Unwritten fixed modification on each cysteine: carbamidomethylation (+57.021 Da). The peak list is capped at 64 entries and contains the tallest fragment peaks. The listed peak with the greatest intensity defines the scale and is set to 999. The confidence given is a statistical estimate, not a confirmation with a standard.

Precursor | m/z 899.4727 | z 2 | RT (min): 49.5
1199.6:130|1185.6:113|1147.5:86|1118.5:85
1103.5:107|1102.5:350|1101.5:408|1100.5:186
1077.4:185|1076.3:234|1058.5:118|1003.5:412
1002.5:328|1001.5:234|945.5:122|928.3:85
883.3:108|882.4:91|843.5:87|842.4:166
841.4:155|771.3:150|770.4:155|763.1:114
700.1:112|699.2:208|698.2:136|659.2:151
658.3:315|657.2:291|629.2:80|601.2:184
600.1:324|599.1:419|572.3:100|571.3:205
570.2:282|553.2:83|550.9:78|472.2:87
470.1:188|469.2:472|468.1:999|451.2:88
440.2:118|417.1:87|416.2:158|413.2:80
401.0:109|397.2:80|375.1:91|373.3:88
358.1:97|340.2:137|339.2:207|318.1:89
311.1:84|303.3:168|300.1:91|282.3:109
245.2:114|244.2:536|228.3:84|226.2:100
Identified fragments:
ion	m/z
y2	303.3
a4	311.1
b4	339.2
a5	440.2
b5	468.1
y10(2+)	550.9
y5-NH3	553.2
y5	570.2
b6	599.1
y6	657.2
b7	698.2
y7	770.4
y8	841.4
y9	1001.5
y10	1100.5
y11	1199.6
Matches:
  [-17.0265]-QIGGEMVVCAISPAVKR (prob. 0.99)
Modifications: cyclisation to pyroglutamate on the N-terminus | Elemental formula: C77H132N22O23S2 | Calculated mass: 1796.9277 Da | Precursor error: +1.7 ppm | Matched intensity: 32% | Bonds covered: 10 of 16 | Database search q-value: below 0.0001 | From protein: Anti-sigma F factor antagonist (spoIIAA, P10727) | Residues: 73-89 | Species: Bacillus subtilis

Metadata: The sample material stems from Bacillus subtilis subsp. subtilis NCIB 3610 = ATCC 6051 = DSM 10. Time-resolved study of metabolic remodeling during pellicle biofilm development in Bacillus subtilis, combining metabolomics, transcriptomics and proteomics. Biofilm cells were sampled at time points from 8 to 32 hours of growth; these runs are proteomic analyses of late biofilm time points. Recorded for this sample: strain: NCIB 3610; material: pellicle biofilm cells; time: 28 h. enzyme=trypsin. Fragmentation by HCD. Fragments were measured at unit resolution, so match them within 0.5 m/z.